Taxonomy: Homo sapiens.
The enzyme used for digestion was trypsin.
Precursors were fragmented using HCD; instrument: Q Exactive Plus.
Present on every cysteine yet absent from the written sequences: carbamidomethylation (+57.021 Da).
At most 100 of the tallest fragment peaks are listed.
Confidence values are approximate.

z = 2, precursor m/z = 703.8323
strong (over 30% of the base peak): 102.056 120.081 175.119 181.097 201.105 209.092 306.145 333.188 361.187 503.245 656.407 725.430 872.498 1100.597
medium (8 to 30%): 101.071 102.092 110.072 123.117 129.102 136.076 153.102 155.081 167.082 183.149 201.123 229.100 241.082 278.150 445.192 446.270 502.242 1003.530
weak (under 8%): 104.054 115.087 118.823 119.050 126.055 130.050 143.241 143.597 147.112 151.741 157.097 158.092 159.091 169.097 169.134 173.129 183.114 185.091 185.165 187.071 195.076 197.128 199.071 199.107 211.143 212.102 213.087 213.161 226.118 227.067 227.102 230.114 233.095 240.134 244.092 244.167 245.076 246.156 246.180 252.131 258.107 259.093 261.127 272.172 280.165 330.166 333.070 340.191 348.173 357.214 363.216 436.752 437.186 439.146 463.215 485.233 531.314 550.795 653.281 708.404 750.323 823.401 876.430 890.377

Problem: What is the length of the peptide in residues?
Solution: Number of residues: 12.

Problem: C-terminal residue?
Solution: Arginine, symbol R.

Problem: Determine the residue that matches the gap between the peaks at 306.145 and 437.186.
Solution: The peaks are 131.041 apart, matching methionine (M) with residue mass 131.040.

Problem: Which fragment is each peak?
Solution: 101.071: immonium Q, 104.054: immonium M, 120.081: immonium F, 158.092: y1-NH3+, 173.129: int. IS-CO, 175.119: y1+, 181.097: a2+, 183.114: int. IS-H2O, 183.149: int. PL-CO, 201.105: int. PM-CO, 201.123: int. IS, 209.092: b2+, 211.143: int. PL, 229.100: int. PM, 246.156: y2+, 278.150: a3+, 306.145: b3+, 333.188: y3+, 363.216: y7-H3PO4++, 436.752: y8-H3PO4++, 437.186: b4+, 446.270: y4+, 550.795: y10-H3PO4++, 653.281: b6-H3PO4+, 656.407: y6+, 725.430: y7-H3PO4+, 750.323: b7-H3PO4+, 823.401: y7+, 872.498: y8-H3PO4+, 1003.530: y9-H3PO4+, 1100.597: y10-H3PO4+

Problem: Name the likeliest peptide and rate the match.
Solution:
#1 (pyro)-QPPMFS(ph)PLISAR (0.99)

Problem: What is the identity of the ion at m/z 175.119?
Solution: mz=175.119; ion=y1+; description=the last residue (R), charge 1+

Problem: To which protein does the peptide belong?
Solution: Intersectin-2 (ITSN2, Q9NZM3), residues 105 to 116.

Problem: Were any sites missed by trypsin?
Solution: No, none.